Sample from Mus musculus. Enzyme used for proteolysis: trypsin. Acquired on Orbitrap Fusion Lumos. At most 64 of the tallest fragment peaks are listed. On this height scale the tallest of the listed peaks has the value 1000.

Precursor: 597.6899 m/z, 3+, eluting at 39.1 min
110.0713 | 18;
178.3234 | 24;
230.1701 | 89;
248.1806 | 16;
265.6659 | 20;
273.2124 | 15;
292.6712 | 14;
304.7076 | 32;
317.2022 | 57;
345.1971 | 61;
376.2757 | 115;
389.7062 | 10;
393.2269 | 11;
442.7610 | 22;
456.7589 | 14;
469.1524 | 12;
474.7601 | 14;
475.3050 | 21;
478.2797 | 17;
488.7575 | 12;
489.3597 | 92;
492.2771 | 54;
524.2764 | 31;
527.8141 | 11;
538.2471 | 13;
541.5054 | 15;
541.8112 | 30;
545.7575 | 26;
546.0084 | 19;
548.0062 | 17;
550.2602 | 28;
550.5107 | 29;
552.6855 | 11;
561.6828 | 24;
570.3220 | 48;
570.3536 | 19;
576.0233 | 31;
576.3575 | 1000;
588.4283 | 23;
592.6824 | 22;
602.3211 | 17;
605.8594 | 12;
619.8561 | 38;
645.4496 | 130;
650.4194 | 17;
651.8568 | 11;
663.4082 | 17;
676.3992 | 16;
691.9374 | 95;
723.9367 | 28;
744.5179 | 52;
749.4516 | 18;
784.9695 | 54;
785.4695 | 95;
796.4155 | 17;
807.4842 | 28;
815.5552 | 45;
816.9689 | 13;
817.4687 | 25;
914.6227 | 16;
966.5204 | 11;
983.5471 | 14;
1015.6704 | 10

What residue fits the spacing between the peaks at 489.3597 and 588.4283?
Difference 99.0686, in line with valine (V) (residue mass 99.0684).

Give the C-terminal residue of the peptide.
K = lysine.

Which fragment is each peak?
230.17 is intact tag, 317.20 is a1, 345.20 is b1, 376.28 is y1, 488.76 is b6^2, 489.36 is y2, 524.28 is b7^2, 576.36 is prec-CH4SO^3, 588.43 is y3, 602.32 is b9^2, 645.45 is y4, 650.42 is y10^2, 651.86 is b10^2, 691.94 is y11-CH4SO^2, 723.94 is y11^2, 744.52 is y5, 815.56 is y6, 914.62 is y7, 983.55 is b7-CH4SO, 1015.67 is y8

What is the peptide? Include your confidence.
[TMT6plex]-DM[Oxidation]RQTVAVGVIK[TMT6plex] [99%]

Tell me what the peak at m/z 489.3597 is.
mz=489.3597; ion=y2; description=the last 2 residues (IK), charge 1+

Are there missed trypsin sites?
1; cleavage was missed after R3.